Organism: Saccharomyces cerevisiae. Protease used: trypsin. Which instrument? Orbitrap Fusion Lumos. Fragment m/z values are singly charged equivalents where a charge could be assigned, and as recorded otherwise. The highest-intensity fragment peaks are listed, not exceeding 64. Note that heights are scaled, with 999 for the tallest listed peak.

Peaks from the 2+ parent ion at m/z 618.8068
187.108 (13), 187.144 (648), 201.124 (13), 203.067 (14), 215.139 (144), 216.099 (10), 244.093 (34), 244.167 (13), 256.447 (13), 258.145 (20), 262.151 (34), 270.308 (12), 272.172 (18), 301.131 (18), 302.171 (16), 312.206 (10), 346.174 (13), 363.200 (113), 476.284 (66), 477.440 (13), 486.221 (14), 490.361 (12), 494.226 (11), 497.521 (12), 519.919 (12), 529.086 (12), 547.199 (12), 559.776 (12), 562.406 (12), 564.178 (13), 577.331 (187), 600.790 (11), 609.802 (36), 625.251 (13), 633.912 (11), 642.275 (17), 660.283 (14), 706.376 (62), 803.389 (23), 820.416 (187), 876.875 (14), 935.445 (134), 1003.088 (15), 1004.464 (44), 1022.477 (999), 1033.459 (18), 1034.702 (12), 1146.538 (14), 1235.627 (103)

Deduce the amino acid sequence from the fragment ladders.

Precursor m/z 618.8068, charge 2+, neutral mass 1235.599 Da.

y ions, from the C-terminus, starting at water plus a proton (19.018):
y2 262.151: +243.133 = perhaps D + K, or R + S (order unknown)
y3 363.200: +101.049 = T
y4 476.284: +113.084 = L/I
y5 577.331: +101.047 = T
y6 706.376: +129.045 = E
y7 820.416: +114.040 = N
y8 935.445: +115.029 = D
y9 1022.477: +87.032 = S
How far from the last y ion to MH+? 214.13 = perhaps L/I + T (order unknown)

b-ion ladder, read starting at the N-terminus, from a single proton (1.007):
b2 215.139: +214.132 = perhaps L/I + T (order unknown)
b3 302.171: +87.032 = S
b? 660.283: +358.112 = residues left unassigned

Result: [214.132]SDNETLT[243.133], incomplete where a mass is shown. I and L are not distinguished.

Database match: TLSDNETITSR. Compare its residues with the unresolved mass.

214.132: TL, 214.132 by calculation
243.133: SR, 243.133 by calculation
Total: 1235.599 Da calculated, 1235.599 Da from the precursor.

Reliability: near certain, 99%
Explained peaks:
1022.48,y9
187.14,a2
577.33,y5
820.42,y7
215.14,b2
935.45,y8
363.20,y3
476.28,y4
706.38,y6
1004.46,y9-H2O
609.80,parent-H2O^2
262.15,y2
244.09,NE internal
803.39,y7-NH3
642.28,b6-H2O
302.17,b3
660.28,b6
203.07,SD internal
346.17,y3-NH3
201.12,LS internal
559.78,y10-NH3^2
216.10,NE-CO internal